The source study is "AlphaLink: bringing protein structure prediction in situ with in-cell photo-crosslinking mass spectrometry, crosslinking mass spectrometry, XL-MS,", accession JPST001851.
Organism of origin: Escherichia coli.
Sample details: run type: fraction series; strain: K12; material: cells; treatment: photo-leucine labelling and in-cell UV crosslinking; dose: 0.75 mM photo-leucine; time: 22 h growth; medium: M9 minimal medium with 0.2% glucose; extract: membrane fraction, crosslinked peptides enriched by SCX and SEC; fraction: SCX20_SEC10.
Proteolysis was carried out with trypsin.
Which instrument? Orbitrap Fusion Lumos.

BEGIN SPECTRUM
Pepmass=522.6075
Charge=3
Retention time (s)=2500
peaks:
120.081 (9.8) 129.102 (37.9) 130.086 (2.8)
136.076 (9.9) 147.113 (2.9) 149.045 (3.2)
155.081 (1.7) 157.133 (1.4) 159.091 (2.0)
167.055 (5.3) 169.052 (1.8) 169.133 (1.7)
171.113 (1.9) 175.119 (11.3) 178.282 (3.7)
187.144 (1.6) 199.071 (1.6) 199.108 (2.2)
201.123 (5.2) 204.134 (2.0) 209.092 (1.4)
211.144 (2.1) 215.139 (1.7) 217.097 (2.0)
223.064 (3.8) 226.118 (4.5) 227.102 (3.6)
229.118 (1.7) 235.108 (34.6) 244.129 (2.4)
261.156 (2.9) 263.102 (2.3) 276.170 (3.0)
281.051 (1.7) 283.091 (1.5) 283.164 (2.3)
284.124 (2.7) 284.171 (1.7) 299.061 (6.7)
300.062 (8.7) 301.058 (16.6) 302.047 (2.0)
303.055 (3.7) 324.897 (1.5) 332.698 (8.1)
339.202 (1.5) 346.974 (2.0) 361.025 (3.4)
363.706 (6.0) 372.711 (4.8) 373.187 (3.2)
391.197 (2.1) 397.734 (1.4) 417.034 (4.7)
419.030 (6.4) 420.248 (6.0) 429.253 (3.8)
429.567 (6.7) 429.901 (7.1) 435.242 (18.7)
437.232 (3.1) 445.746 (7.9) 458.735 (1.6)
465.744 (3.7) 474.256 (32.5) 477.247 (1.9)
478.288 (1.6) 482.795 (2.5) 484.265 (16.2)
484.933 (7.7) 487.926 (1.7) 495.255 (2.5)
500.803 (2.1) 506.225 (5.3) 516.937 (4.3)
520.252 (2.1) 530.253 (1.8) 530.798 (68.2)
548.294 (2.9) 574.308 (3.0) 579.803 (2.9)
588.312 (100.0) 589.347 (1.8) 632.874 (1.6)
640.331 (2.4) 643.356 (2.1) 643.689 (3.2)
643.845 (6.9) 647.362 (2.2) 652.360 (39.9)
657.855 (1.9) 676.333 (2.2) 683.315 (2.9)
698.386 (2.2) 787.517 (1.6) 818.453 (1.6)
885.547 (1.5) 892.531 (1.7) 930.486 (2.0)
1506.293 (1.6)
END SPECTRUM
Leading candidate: DFKDLGPEVSFRR
Match probability: 0.99
Alternatives: nothing close
Modified residues: none | Chemical formula: C70H108N20O21 | Monoisotopic mass: 1564.7998 Da | Precursor error: +0.6 ppm | Intensity explained: 63% | Cleavages seen: 10 of 12 | Protein: Probable anaerobic dimethyl sulfoxide reductase chain YnfG (ynfG, P0AAJ1) | Residues: 26-38
Peak labels:
120.081 → immonium F
155.081 → GP internal
171.113 → LG internal
175.119 → y1
199.108 → PE-CO internal
201.123 → DL-CO internal
209.092 → PE-H2O internal
227.102 → PE internal
229.118 → DL internal
235.108 → a2
244.129 → KD internal
263.102 → b2
276.170 → FK internal
283.164 → y4²⁺
284.124 → GPE internal
332.698 → y5²⁺
373.187 → b3-H2O
391.197 → b3
435.242 → y11³⁺
437.232 → y7-NH3²⁺
445.746 → y7²⁺
465.744 → y8-NH3²⁺
474.256 → y8²⁺
478.288 → y3
484.265 → y12³⁺
506.225 → b4
516.937 → parent-NH3³⁺
530.798 → y9²⁺
548.294 → y4-NH3
579.803 → y10-NH3²⁺
588.312 → y10²⁺
643.356 → y11-H2O²⁺
643.845 → y11-NH3²⁺
647.362 → y5-NH3
652.360 → y11²⁺
676.333 → b6
930.486 → y8-NH3